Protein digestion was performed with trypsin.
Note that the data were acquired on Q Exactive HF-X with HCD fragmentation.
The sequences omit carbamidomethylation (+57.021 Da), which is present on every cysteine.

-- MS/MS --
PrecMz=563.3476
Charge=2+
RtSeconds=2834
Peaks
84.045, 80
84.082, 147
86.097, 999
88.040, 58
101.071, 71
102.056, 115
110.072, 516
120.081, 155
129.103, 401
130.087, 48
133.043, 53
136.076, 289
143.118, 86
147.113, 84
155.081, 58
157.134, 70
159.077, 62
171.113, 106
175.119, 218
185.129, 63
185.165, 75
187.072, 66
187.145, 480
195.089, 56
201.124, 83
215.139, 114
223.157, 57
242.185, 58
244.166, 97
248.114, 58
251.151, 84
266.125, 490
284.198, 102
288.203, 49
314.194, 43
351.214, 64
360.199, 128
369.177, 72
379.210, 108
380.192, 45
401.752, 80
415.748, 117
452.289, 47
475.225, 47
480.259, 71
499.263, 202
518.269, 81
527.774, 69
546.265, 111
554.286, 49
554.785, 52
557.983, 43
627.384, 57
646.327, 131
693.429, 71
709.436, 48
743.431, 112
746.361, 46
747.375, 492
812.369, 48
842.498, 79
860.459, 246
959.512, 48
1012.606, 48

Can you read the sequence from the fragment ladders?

From precursor m/z 563.3476 and charge 2+, the neutral mass comes to 1124.681 Da.

Start at 19.018 (water plus a proton) and follow the y series from the C-terminus:
y1 147.113: +128.095 = K
y2 244.166: +97.053 = P
y? 743.431: +499.265 = an open gap
y? 842.498: +99.067 = V
y? 1012.606: +170.108 = possibly A + V, or G + L/I (order not shown)
Step from the last y ion to MH+: 113.08 = L/I

The b series is read from the N-terminus and starts from a proton (1.007):
b2 171.113: +170.106 = possibly A + V, or G + L/I (order not shown)
b3 284.198: +113.085 = L/I

Between the cleavages of b 171.113 and y 1012.606, by the precursor mass: 57.02 = G

These steps get as far as LGLV(499.265 Da)PK, leaving the gaps open. Any L could be I.

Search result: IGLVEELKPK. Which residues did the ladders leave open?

The gap of 499.265 is EELK, calculated 499.264.
Calculated mass 1124.681 Da; observed 1124.681 Da.

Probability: 0.99
Peaks accounted for: y_1+ (147.113), y_2+ (244.166), y_6+ (743.431), y_7+ (842.498), y_9+ (1012.606), b_2+ (171.113), b_3+ (284.198), y_1-H2O+ (129.103), y_1-NH3+ (130.087), a_2+ (143.118), imm. E-H2O (84.045), imm. K-NH3 (84.082), imm. L/I (86.097), imm. E (102.056)